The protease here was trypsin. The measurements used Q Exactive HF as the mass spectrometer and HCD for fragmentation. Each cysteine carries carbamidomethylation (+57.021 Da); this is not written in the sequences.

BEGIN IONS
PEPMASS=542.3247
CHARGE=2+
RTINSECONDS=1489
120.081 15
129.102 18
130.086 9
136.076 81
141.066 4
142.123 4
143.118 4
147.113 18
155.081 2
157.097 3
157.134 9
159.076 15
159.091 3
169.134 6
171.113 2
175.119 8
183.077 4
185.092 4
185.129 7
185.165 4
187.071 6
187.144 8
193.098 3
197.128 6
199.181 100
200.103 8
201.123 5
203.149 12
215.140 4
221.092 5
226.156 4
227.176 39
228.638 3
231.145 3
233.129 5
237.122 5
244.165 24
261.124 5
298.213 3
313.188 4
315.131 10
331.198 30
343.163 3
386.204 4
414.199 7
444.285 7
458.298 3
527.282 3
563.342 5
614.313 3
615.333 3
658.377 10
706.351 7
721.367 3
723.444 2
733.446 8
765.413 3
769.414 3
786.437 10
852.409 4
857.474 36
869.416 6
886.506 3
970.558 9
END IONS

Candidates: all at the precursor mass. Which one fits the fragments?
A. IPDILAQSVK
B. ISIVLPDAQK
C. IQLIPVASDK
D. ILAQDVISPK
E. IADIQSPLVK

The answer is D, ILAQDVISPK.

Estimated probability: 0.99
Peak labels:
129.102  y1-H2O
130.086  y1-NH3
147.113  y1
157.097  int. SP-CO
157.134  int. LA-CO
185.092  int. SP
185.129  int. LA
199.181  a2
200.103  int. AQ
201.123  int. IS
226.156  y2-H2O
227.176  b2
244.165  y2
298.213  b3
313.188  y3-H2O
315.131  int. AQD
331.198  y3
343.163  int. QDV
414.199  int. AQDV
444.285  y4
658.377  y6
769.414  y7-NH3
786.437  y7
857.474  y8
970.558  y9